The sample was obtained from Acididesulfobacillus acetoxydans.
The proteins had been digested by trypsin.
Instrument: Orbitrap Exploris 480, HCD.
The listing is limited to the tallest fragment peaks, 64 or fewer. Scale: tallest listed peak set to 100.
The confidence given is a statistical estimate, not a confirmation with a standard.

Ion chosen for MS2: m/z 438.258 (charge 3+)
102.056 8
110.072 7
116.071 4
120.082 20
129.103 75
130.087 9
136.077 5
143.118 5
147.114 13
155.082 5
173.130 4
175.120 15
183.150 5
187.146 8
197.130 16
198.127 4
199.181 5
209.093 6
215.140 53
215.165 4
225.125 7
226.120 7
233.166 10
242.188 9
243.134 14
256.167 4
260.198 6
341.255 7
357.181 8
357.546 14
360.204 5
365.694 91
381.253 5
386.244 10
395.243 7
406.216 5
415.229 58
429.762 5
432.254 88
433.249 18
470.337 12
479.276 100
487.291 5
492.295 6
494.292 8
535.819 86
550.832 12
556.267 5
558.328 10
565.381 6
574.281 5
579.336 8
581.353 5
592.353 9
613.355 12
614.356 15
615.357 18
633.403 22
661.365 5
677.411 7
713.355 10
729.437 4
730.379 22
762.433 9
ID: ELIKVPGMNRR [secure]
Modified residues: none | Chemical formula: C56H101N19O15S | Monoisotopic mass: 1311.7445 Da | Share of listed intensity explained: 59% | Source protein: N-acetylmuramoyl-L-alanine amidase (DEACI_0509, A0A8S0Y1S1) | Location: 170-180 | Observed mass: 1311.752 Da | Residues the ladder does not order: P6-R10
Peak labels: 175.120 [y1] | 730.379 [y6] | 365.694 [y6 2+] | 415.229 [y7 2+] | 479.276 [y8 2+] | 535.819 [y9 2+] | 357.546 [y9 3+] | 395.243 [y10 3+] | 243.134 [b2] | 713.355 [y6-NH3] | 357.181 [y6-NH3 2+] | 225.125 [b2-H2O] | 102.056 [a1] | 215.140 [a2] | 432.254 [precursor-H2O 3+] | 155.082 [internal-PG] | 197.130 [internal-VP] | 242.188 [internal-IK] | 341.255 [internal-IKV] | 556.267 [internal-PGMNR]